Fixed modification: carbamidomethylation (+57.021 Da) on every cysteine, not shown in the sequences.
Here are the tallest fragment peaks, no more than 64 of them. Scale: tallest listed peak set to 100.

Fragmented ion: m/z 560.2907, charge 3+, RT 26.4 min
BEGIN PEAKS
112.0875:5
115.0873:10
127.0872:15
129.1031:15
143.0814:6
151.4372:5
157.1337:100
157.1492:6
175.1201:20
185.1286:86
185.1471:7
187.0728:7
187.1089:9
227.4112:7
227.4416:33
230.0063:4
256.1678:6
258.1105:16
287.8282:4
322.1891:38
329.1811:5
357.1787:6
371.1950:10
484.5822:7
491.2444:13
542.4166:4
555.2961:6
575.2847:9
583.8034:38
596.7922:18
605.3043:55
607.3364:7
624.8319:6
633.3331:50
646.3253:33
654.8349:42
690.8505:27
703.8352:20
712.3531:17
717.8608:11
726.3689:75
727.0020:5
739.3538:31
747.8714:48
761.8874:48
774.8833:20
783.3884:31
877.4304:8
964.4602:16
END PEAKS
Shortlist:
1) LAADVGK(carb)SGTEREFR (85%)
2) anything else (15%)
Mods: carbamylation on K7
Calculated monoisotopic mass: 1677.8434 Da
Precursor mass error: +4.1 ppm
Backbone bonds with an ion: 9 of 14
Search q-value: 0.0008
Protein: ADP/ATP translocase 3 (SLC25A6, P12236)
Residues the ladder does not order: G6-K7, S8-E11, R12-E13
Marked peaks:
  112.0875 R-NH3 immonium
  115.0873 AA-CO internal
  143.0814 AA internal
  157.1337 a2
  175.1201 y1
  185.1286 b2
  187.0728 AD internal
  256.1678 b3
  258.1105 AAD internal
  322.1891 y2
  357.1787 AADV internal
  371.1950 b4
  491.2444 y8(2+)
  596.7922 y10-NH3(2+)
  605.3043 y10(2+)
  607.3364 y4
  646.3253 y11-NH3(2+)
  654.8349 y11(2+)
  703.8352 y12-NH3(2+)
  712.3531 y12(2+)
  739.3538 y13-NH3(2+)
  747.8714 y13(2+)
  774.8833 y14-NH3(2+)
  783.3884 y14(2+)
  877.4304 y7-NH3
  964.4602 y8-NH3

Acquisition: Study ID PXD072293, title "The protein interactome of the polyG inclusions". The sample originates from Homo sapiens. Conditions of this sample: strain: HEK293T; material: cells; genotype: nuclear polyG-EGFP overexpression; treatment: transfection with polyG-EGFP plasmid; time: 48 hours post transfection; extract: purified sarcosyl-insoluble inclusion fraction. The proteins had been digested by trypsin. The instrument in this experiment was timsTOF Pro; ions were fragmented by HCD.